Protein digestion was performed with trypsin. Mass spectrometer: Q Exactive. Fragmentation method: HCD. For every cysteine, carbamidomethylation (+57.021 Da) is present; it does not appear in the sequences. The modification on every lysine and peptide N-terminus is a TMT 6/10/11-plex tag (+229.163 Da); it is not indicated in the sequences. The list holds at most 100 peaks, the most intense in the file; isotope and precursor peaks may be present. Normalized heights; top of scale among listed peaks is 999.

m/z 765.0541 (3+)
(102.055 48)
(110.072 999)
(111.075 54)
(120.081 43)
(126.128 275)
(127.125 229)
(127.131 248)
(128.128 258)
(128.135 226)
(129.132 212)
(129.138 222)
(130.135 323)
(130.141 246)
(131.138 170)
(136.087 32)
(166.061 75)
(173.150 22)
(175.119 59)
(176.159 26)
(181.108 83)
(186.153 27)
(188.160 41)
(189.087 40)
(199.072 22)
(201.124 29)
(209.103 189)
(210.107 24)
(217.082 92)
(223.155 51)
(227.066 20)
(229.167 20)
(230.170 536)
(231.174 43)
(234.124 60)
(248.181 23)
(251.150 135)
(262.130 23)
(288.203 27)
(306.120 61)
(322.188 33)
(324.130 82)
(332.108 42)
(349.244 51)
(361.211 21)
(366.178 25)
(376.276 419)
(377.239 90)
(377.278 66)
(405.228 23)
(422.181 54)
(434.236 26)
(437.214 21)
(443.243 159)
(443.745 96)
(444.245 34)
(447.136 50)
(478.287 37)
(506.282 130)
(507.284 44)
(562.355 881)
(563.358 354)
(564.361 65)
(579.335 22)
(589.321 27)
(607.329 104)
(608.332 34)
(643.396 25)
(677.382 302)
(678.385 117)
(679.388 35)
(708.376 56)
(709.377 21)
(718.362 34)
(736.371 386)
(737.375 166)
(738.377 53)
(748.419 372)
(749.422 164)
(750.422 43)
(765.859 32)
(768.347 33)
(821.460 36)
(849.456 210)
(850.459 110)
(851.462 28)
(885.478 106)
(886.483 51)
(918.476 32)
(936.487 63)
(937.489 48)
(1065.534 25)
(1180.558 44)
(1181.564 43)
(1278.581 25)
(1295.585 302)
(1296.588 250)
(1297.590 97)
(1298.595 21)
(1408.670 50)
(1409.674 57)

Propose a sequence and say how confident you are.
FETEISEDDIHAN(deam)WK 99%

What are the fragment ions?
E immonium (102.055), H immonium (110.072), H immonium 13C (111.075), F immonium (120.081), reporter ion (126.128), reporter ion (127.125), reporter ion (127.131), reporter ion (128.128), reporter ion (128.135), reporter ion (129.132), reporter ion (129.138), reporter ion (130.135), reporter ion (130.141), reporter ion (131.138), int HA-CO (181.108), int SE-CO (189.087), int SE-H2O (199.072), int IS (201.124), int HA (209.103), int HA 13C (210.107), int SE (217.082), int IH-CO (223.155), whole tag (230.170), whole tag 13C (231.174), int IH (251.150), int IHA (322.188), int HAN(deam) (324.130), int SED (332.108), a1 (349.244), int DIH (366.178), y1 (376.276), b1 (377.239), y1 13C (377.278), int DIHA (437.214), y5²⁺ (443.243), y5²⁺ 13C (443.745), y5²⁺ 13C2 (444.245), int SEDD (447.136), a2 (478.287), b2 (506.282), b2 13C (507.284), y2 (562.355), y2 13C (563.358), y2 13C2 (564.361), a3 (579.335), b3-H2O (589.321), b3 (607.329), b3 13C (608.332), y3 (677.382), y3 13C (678.385), y3 13C2 (679.388), a4 (708.376), a4 13C (709.377), b4-H2O (718.362), b4 (736.371), b4 13C (737.375), b4 13C2 (738.377), y4 (748.419), y4 13C (749.422), y4 13C2 (750.422), a5 (821.460), b5 (849.456), b5 13C (850.459), b5 13C2 (851.462), y5 (885.478), y5 13C (886.483), b6-H2O (918.476), b6 (936.487), b6 13C (937.489), b7 (1065.534), b8 (1180.558), b8 13C (1181.564), b9 (1295.585), b9 13C (1296.588), b9 13C2 (1297.590), b9 13C3 (1298.595), b10 (1408.670), b10 13C (1409.674)